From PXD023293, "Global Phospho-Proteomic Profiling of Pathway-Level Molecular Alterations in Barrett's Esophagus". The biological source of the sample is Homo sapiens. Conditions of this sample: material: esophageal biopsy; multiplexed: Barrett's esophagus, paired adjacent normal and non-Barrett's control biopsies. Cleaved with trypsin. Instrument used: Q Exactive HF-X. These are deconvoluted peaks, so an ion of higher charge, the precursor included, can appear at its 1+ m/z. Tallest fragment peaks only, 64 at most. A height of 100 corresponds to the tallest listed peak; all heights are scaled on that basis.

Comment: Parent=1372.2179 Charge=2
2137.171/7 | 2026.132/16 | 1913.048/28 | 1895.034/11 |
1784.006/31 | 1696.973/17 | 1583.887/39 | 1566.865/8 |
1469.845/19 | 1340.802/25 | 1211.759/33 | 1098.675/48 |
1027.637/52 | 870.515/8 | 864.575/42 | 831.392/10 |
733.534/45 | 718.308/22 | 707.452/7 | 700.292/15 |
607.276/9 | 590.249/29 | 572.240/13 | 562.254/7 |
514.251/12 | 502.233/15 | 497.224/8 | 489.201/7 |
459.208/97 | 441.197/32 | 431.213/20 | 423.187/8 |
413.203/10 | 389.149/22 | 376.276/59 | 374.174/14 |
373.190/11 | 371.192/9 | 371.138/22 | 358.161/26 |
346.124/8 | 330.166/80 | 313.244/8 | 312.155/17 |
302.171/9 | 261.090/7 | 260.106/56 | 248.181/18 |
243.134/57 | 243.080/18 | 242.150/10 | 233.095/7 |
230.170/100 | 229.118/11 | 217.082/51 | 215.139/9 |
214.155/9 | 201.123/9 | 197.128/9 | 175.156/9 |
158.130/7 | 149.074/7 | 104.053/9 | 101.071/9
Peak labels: 376.276 [y1], 733.534 [y2], 864.575 [y3], 1027.637 [y4], 1098.675 [y5], 1211.759 [y6], 1340.802 [y7], 1469.845 [y8], 1583.887 [y9], 1696.973 [y10], 1784.006 [y11], 1913.048 [y12], 2026.132 [y13], 217.082 [b2], 330.166 [b3], 459.208 [b4], 590.249 [b5], 718.308 [b6], 831.392 [b7], 1566.865 [y9-NH3], 1895.034 [y12-H2O], 2137.171 [y14-NH3], 312.155 [b3-H2O], 441.197 [b4-H2O], 572.240 [b5-H2O], 700.292 [b6-H2O], 302.171 [a3], 431.213 [a4], 562.254 [a5], 201.123 [int(SL)], 214.155 [int(QI-CO)], 215.139 [int(LE-CO)], 229.118 [int(DL)], 233.095 [int(EM-CO)], 242.150 [int(QI)], 243.080 [int(EM-H2O)], 243.134 [int(LE)], 260.106 [int(MQ)], 261.090 [int(EM)], 358.161 [int(DLE)], 371.138 [int(EMQ-H2O)], 371.192 [int(QIE)], 373.190 [int(MQI)], 374.174 [int(LEM)], 389.149 [int(EMQ)], 489.201 [int(DLEM)], 502.233 [int(LEMQ)], 101.071 [imm(Q)], 104.053 [imm(M)], 230.170 [cleaved tag]
Peptide call: TDLEMQIESLNEELAYMK[TMT6plex]K[TMT6plex] - high
PTMs: a TMT 6/10/11-plex tag on K18 and a TMT 6/10/11-plex tag on K19; Theoretical neutral mass: 2742.4225 Da; Error: -0.5 ppm; Intensity explained: 91%; Cleavages seen: 17 of 18